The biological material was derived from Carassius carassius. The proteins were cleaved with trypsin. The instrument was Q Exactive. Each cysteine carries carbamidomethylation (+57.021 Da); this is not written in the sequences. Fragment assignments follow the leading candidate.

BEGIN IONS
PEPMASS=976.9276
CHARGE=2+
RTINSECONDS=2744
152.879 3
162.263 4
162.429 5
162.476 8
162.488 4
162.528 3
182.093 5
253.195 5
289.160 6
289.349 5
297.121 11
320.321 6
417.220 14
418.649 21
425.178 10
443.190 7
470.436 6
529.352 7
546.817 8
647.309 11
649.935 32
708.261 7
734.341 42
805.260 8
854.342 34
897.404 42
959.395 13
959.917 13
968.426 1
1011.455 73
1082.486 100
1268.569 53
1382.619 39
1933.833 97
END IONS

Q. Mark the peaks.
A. 289.160 y_2 +NR, 417.220 y_3 +Q, 647.309 y_5 +TE, 734.341 y_6 +S, 897.404 y_7 +Y, 1011.455 y_8 +N, 1082.486 y_9 +A, 1268.569 y_10 +W, 1382.619 y_11 +N, 443.190 b_4, 182.093 b_2-H2O, 297.121 b_3-NH3, 425.178 b_4-H2O, 854.342 b_7-NH3, 968.426 parent-NH3++

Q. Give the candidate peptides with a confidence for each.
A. {"QANEQNWANYSTEQNR": 0.99}